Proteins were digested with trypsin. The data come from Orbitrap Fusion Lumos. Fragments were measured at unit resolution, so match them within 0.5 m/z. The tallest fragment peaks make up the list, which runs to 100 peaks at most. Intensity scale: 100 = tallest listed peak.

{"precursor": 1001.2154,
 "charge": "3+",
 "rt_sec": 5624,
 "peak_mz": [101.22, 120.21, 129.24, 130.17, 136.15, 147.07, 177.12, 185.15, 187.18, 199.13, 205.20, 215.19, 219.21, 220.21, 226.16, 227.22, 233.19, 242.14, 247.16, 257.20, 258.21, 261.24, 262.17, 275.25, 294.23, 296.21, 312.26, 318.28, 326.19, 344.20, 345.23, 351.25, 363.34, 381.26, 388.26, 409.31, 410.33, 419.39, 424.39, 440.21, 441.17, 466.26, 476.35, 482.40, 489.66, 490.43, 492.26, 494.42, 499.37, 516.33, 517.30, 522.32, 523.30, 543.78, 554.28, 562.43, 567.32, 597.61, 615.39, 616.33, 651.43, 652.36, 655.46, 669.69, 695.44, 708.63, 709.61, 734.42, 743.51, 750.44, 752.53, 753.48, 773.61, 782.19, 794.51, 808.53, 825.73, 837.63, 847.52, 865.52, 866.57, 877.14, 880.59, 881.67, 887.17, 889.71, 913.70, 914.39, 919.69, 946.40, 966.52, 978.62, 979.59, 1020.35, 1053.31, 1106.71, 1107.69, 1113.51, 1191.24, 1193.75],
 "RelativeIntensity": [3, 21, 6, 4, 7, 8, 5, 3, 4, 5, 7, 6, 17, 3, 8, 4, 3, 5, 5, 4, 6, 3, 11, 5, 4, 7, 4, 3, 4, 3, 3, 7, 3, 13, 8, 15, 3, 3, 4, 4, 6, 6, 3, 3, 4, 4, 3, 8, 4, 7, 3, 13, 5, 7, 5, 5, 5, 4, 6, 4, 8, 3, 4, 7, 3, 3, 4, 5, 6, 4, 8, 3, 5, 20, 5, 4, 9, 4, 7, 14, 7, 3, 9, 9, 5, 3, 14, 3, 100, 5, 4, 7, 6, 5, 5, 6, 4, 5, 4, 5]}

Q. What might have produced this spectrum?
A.
  FVPPTLIETILQSPQVDNEHKVQLQK (0.98)

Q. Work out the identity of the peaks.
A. {"120.21": "imm(F)", "147.07": "y1", "219.21": "a2", "247.16": "b2", "275.25": "y2", "344.20": "b3", "388.26": "y3", "441.17": "b4", "516.33": "y4", "517.30": "y4 isotope", "615.39": "y5", "655.46": "b6", "743.51": "y6", "782.19": "y13^2+", "825.73": "y14^2+", "880.59": "y7"}

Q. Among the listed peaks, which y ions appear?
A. y1, y2, y3, y4, y5, y6, y7, y13 and y14.

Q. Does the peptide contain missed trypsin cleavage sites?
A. Cleavage was missed after K21, for a total of 1.